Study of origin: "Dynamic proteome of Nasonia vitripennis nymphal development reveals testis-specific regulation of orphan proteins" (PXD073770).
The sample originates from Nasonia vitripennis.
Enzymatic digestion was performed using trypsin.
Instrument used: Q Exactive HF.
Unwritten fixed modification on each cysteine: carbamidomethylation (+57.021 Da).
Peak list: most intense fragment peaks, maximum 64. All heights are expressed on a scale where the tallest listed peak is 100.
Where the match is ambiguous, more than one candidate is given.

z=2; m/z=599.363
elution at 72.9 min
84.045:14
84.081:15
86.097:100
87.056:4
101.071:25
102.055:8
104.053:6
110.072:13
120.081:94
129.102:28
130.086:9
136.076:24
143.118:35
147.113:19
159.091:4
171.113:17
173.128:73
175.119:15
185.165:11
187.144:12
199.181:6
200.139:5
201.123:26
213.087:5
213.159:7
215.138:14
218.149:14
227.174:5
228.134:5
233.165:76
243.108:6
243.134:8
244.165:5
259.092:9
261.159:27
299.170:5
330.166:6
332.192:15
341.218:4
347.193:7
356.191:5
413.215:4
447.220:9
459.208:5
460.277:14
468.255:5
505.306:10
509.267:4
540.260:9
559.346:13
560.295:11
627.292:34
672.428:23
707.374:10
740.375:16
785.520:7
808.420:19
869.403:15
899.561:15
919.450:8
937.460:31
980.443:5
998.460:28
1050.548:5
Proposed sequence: GLQNILVLEAK
Match confidence: 99%
Other contenders: nothing close
Intensity explained: 40%; Bonds covered: 9 of 10; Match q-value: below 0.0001; Protein match: Amine oxidase domain-containing protein (A0A7M7G359); Residues whose order the peaks leave open: G1-L2
Matched peaks: 84.045 (imm E-H2O), 84.081 (imm K-NH3), 86.097 (imm L/I), 87.056 (imm N), 101.071 (imm Q), 102.055 (imm E), 129.102 (y1-H2O), 130.086 (y1-NH3), 143.118 (a2), 147.113 (y1), 171.113 (b2), 200.139 (y2-H2O), 201.123 (y2-NH3), 218.149 (y2), 299.170 (b3), 330.166 (y3-NH3), 341.218 (int. NIL), 347.193 (y3), 356.191 (int. LQN), 413.215 (b4), 460.277 (y4), 505.306 (y9-H2O++), 509.267 (b5-NH3), 559.346 (y5), 672.428 (y6), 785.520 (y7), 899.561 (y8)
Probable second peptide in the scan: FLETFLDGQK (2+, m/z 599.31): 261.159 (b2), 332.192 (y3), 447.220 (y4), 707.374 (y6), 808.420 (y7), 937.460 (y8), 1050.548 (y9)